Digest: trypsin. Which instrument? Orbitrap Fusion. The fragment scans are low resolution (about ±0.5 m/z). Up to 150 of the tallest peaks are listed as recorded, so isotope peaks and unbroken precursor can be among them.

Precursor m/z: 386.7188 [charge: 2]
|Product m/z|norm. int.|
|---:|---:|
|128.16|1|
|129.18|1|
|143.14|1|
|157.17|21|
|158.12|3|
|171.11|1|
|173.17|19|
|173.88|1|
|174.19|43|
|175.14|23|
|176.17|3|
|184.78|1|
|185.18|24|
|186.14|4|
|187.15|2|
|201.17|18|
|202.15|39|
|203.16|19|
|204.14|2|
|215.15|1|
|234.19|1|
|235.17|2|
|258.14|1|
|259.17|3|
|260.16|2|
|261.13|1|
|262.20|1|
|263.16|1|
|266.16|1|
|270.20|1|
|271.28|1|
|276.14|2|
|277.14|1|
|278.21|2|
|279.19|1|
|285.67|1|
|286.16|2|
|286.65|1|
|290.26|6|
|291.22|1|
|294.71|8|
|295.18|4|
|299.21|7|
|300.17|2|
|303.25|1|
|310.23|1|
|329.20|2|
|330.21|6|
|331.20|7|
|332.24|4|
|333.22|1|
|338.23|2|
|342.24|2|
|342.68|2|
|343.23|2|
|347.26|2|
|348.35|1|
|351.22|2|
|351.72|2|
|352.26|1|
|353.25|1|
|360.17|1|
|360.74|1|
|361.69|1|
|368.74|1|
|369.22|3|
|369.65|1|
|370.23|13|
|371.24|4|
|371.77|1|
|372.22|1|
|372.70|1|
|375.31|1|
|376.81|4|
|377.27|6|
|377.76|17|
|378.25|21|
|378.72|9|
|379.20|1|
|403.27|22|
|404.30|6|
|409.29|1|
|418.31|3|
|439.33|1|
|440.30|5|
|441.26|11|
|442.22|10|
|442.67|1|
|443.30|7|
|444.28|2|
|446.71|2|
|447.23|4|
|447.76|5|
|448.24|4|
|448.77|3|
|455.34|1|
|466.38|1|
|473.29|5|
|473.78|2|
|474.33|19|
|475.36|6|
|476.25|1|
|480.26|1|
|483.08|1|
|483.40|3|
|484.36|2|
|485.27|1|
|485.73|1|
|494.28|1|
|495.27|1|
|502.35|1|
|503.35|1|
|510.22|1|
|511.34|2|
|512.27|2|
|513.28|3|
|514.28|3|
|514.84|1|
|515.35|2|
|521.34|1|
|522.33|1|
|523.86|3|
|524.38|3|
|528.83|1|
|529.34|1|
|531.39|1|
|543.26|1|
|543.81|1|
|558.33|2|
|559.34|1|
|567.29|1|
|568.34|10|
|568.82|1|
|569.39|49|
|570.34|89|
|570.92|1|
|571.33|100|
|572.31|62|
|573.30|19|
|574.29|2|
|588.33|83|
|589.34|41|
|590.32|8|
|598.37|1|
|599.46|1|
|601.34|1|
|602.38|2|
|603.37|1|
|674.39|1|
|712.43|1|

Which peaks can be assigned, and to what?
a2 or y1-H2O (157.17) | y1 (175.14) | b2 (185.18) | y2 (290.26) | b3 (299.21) | b4 (370.23) | b4 M+1 (371.24) | precursor-H2O++ (377.76) | y3 (403.27) | y3 M+1 (404.30) | y4 (474.33) | y4 M+1 (475.36) | b5 (483.40) | y5-NH3 (571.33) | y5 (588.33) | y5 M+1 (589.34)

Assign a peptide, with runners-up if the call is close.
ALNAIDR
ID confidence: 0.98

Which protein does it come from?
Small ribosomal subunit protein uS9 (rpsI, B7GNE7, Bifidobacterium longum), residues 118 to 124.